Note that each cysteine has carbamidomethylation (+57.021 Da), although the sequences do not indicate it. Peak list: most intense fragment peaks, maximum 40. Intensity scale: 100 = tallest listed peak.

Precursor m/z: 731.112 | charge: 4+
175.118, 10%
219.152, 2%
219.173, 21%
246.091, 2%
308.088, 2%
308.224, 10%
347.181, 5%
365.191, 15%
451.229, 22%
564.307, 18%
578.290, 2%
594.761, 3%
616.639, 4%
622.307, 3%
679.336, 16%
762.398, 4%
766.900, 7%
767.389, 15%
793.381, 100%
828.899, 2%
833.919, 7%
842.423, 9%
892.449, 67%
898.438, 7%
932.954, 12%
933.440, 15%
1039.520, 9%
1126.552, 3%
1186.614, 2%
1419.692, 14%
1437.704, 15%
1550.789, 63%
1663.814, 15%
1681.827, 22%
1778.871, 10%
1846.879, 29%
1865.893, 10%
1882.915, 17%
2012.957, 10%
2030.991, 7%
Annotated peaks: -
Possible peptides: no confident match
Precursor neutral mass: 2920.419 Da

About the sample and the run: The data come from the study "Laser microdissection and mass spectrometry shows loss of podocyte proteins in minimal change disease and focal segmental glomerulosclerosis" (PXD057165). Biological source: Homo sapiens. Sample details: material: kidney glomeruli (laser-microdissected, FFPE biopsy); clinical group: primary focal segmental glomerulosclerosis. Digestion of the proteins employed trypsin. Measurements were performed with Q Exactive as the instrument.